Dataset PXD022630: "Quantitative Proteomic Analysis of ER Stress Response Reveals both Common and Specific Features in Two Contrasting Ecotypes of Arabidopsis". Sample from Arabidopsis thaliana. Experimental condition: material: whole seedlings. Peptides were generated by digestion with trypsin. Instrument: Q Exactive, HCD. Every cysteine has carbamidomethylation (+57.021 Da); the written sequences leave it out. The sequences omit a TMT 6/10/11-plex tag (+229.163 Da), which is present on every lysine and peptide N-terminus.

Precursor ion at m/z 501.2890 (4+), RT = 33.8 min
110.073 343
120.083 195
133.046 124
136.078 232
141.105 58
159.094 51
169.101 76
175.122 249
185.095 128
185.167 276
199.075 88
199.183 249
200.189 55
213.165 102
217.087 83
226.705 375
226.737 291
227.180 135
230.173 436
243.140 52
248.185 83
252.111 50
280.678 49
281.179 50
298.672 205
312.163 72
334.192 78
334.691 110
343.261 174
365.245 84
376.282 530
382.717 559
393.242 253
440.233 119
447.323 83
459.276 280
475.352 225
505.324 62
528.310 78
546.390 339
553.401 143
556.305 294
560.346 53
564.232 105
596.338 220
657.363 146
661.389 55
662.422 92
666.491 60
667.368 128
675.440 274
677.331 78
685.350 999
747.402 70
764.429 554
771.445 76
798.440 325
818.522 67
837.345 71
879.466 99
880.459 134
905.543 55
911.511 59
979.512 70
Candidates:
  YYEIILVDPAHNAVR: 99%
Modifications: only the fixed ones
Elemental formula: C90[13C]4H145N22[15N]O25
Monoisotopic mass: 2001.0887 Da
Precursor error: +19.1 ppm
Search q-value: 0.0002
Matched peaks:
mz,ion
685.350,b3
382.717,y7²⁺
764.429,y7
230.173,whole tag
110.073,Imm-H
798.440,b4
556.305,b2
459.276,y4
185.167,LV-CO internal
393.242,b1
175.122,y1
199.183,II-CO internal
136.078,Imm-Y
596.338,y5
298.672,y5²⁺
657.363,a3
227.180,II internal
667.368,y6
440.233,y8²⁺
213.165,LV internal
879.466,y8
365.245,a1
334.192,y6²⁺
528.310,a2
169.101,PA internal
312.163,VDP internal
747.402,y7-NH3
911.511,b5
141.105,PA-CO internal
200.189,II-CO internal+i
243.140,EI internal
252.111,HN internal